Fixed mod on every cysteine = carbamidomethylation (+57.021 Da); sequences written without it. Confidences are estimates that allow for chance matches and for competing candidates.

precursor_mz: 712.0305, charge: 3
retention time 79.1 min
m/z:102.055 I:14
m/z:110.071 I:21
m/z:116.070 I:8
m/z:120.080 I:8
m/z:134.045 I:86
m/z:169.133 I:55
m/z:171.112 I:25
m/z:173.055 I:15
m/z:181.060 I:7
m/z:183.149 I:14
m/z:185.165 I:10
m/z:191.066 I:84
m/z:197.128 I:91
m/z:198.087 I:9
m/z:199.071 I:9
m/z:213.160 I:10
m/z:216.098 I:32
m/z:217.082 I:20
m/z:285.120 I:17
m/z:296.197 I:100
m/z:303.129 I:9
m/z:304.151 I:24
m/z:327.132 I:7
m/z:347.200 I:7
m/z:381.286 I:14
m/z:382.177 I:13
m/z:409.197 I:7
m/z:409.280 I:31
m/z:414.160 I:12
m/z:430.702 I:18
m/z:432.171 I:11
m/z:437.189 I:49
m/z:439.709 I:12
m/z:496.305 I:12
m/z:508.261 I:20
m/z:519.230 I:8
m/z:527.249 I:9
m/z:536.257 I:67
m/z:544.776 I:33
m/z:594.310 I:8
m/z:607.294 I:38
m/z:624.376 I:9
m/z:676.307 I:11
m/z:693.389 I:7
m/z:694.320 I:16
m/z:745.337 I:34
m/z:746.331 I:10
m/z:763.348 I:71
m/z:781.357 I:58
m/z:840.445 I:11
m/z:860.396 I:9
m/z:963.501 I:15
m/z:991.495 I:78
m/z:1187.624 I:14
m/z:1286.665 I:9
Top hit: NGQHVASSPIPVVISQSEIGD
Match confidence: confident, 99%
Intensity explained: 86%
Backbone bonds with an ion: 12 of 20
From protein: Filamin-A (Flna, Q8BTM8)
Peptide ends: one end was not made by the enzyme
Marked peaks:
102.055  immonium E
110.071  immonium H
134.045  y1
169.133  int(PV-CO)
171.112  int(VA)
173.055  y2-H2O
185.165  int(VI-CO)
191.066  y2
197.128  int(PV)
198.087  int(SQ-H2O)
199.071  int(SE-H2O)
213.160  int(VI)
216.098  int(SQ)
217.082  int(SE)
285.120  int(SQS-H2O)
296.197  int(PVV)
303.129  int(SQS)
304.151  y3
382.177  b8-H2O++
409.197  a4
409.280  int(IPVV)
430.702  b9-H2O++
432.171  int(SQSE)
437.189  b4
439.709  b9++
508.261  a5
519.230  b5-NH3
536.257  b5
544.776  b11++
594.310  b12++
607.294  b6
694.320  b7
763.348  b8-H2O
781.357  b8
860.396  b9-H2O
963.501  b19-H2O++
991.495  b10
1187.624  b12

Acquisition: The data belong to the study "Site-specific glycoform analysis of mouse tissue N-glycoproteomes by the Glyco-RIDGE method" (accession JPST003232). The biological material was derived from Mus musculus. Tissue proteins digested, glycopeptides enriched and desialylated (sialidase), optionally fractionated on ODS; analysed on monolithic column nanoLC with LTQ Orbitrap Velos, data-dependent HCD. Conditions of this sample: material: stomach. Digestion protease: trypsin. Acquisition instrument: LTQ Orbitrap Velos.